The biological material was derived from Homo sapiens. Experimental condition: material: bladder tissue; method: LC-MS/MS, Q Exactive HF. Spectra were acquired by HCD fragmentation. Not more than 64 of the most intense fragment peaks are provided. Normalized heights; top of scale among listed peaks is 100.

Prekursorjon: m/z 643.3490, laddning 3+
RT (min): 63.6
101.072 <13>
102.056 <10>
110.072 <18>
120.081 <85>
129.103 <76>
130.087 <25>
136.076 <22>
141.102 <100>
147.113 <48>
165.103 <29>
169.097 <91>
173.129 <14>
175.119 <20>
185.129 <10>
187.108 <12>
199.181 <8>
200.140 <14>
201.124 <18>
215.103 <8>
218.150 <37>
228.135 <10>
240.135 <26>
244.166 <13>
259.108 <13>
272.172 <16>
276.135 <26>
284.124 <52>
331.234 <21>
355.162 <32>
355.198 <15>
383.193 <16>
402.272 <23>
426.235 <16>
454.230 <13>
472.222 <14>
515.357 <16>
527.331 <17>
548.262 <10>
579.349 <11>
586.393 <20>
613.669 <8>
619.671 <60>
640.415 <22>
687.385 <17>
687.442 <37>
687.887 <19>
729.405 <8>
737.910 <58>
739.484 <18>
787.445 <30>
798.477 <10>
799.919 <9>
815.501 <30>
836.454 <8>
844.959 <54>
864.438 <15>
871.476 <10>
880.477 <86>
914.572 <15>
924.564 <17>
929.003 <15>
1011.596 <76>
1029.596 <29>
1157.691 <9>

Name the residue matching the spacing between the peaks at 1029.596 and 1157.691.
Difference 128.095, in line with lysine (K) (residue mass 128.095).

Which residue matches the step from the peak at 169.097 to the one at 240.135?
The residue mass of alanine (A) is 71.037, which matches the gap of 71.038.

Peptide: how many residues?
19 residues in total.

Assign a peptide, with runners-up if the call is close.
APADVTSEKDVQTALALAK (high, 99%)

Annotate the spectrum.
y1 = 147.113 | y2 = 218.150 | y3 = 331.234 | y4 = 402.272 | y5 = 515.357 | y6 = 586.393 | y7 = 687.442 | y8 = 815.501 | y9 = 914.572 | y10 = 1029.596 | y11 = 1157.691 | y11^2+ = 579.349 | y13^2+ = 687.385 | y14^2+ = 737.910 | y15^2+ = 787.445 | y16^2+ = 844.959 | y17^2+ = 880.477 | y18^2+ = 929.003 | y18^3+ = 619.671 | b2 = 169.097 | b3 = 240.135 | b4 = 355.162 | b5 = 454.230 | y1-18 = 129.103 | y1-17 = 130.087 | y2-18 = 200.140 | y2-17 = 201.124 | y8-17 = 798.477 | y17-18^2+ = 871.476 | a2 = 141.102 | a5 = 426.235 | internal AL = 185.129 | internal DV-28 = 187.108 | internal DV = 215.103 | internal VQ = 228.135 | internal PAD = 284.124 | internal PADV = 383.193 | imm(Q) = 101.072 | imm(E) = 102.056 | y13^2+ isotope = 687.887